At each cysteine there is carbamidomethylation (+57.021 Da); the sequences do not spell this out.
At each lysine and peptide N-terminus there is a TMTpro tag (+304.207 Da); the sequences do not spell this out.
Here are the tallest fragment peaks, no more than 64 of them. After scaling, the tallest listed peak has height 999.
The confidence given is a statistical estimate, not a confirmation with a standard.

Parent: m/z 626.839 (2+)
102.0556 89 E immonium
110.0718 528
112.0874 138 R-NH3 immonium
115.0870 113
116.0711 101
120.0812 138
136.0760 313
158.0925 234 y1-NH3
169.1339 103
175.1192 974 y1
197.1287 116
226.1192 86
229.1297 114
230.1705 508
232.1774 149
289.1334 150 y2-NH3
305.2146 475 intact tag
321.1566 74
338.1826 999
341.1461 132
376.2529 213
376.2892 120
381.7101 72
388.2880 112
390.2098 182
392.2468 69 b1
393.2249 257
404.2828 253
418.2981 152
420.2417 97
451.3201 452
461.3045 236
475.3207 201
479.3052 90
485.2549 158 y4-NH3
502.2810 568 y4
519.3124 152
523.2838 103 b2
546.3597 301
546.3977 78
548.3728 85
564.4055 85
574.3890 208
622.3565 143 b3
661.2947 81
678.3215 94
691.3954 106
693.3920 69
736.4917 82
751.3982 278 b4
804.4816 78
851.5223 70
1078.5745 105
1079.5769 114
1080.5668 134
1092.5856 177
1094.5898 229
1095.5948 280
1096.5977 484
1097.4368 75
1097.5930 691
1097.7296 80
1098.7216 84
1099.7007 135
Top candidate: SMVEPVMR (confidence 0.99)
PTMs: only the fixed ones
Bonds covered: 5 of 7
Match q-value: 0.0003
Precursor neutral mass: 1251.663 Da
Order not shown by the fragments: P5-M7

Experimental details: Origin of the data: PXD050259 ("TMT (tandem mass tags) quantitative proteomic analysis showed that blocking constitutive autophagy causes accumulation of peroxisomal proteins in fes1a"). Taxon: Arabidopsis thaliana. Sample details: material: seedlings; medium: MS solid medium. The enzyme used for digestion was trypsin. The measurements used Q Exactive HF as the mass spectrometer and HCD for fragmentation.